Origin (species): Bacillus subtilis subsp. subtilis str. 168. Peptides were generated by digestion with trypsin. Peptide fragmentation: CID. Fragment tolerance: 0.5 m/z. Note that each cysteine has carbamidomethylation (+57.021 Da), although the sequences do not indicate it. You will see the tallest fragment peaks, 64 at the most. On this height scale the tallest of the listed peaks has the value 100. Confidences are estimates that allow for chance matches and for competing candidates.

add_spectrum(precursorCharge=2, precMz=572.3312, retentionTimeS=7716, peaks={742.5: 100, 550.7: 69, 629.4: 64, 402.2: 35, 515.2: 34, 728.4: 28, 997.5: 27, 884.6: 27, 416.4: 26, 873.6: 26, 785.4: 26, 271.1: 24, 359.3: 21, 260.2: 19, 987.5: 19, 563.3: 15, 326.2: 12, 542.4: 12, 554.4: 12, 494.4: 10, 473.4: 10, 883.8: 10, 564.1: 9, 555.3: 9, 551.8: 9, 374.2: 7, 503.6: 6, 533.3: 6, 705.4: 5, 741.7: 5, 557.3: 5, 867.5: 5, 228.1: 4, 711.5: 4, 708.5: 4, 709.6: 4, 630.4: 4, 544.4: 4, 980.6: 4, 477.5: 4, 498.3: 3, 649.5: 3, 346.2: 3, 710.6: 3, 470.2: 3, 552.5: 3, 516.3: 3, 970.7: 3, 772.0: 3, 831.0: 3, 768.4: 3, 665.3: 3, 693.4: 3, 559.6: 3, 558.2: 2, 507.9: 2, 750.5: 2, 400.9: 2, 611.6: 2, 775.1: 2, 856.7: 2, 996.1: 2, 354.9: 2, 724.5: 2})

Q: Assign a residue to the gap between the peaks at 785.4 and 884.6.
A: The residue mass of valine (V) is 99.1, which matches the gap of 99.2.

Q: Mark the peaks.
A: y_2 (260.2), y_3 (359.3), y_4 (416.4), y_6 (629.4), y_7 (742.5), y_8 (873.6), y_9 (987.5), y_9^2 (494.4), b_2 (271.1), b_3 (402.2), b_6 (728.4), b_7 (785.4), b_8 (884.6), b_9 (997.5), b_6-NH3 (711.5), b_7-NH3 (768.4), b_8-NH3 (867.5), b_9-NH3 (980.6), a_3 (374.2), b_4 or y_5 (515.2), prec-H2O^2 (563.3), y_6 M+1 (630.4)

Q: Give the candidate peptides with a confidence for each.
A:
  (carb)-LNMLNVGVIK - probable, 85%
  another sequence or form - unlikely, 15%